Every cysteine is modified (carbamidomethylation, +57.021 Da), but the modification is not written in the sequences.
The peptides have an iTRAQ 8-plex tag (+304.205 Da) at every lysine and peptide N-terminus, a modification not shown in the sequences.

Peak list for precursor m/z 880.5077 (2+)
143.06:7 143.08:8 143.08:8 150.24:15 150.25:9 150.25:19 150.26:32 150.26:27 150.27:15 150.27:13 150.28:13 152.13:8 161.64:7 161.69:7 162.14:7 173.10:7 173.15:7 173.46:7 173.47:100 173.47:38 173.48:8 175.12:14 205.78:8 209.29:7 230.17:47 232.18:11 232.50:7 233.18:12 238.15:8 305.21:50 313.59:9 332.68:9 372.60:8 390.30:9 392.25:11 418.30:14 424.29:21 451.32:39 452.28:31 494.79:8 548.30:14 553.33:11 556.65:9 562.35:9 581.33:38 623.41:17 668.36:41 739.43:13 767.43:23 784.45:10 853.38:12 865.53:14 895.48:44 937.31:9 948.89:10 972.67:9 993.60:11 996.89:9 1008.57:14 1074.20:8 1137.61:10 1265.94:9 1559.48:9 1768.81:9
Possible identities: {"FESVQLETAK": "99%"}
PTMs: only the fixed ones; Formula: C65[13C]14H130N18[15N]2O24; Mass error: +1.8 ppm; Share of listed intensity explained: 36%; Backbone bonds with an ion: 8 of 9; Source protein: Coatomer subunit gamma (SEC21, P32074); Residues: 276-285; Measured neutral mass: 1759.001 Da; Residues whose order the peaks leave open: T8-A9
Marked peaks:
m/z 305.21: intact tag
m/z 424.29: a1+
m/z 451.32: y1+
m/z 452.28: b1+
m/z 553.33: a2+
m/z 581.33: b2+
m/z 623.41: y3+
m/z 668.36: b3+
m/z 739.43: a4+
m/z 767.43: b4+
m/z 865.53: y5+
m/z 895.48: b5+
m/z 993.60: y6+
m/z 1008.57: b6+
m/z 1137.61: b7+

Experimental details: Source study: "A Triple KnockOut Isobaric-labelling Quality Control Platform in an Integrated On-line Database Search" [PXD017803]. Organism: Saccharomyces cerevisiae. Digest: trypsin. The technique used to fragment the peptides was HCD.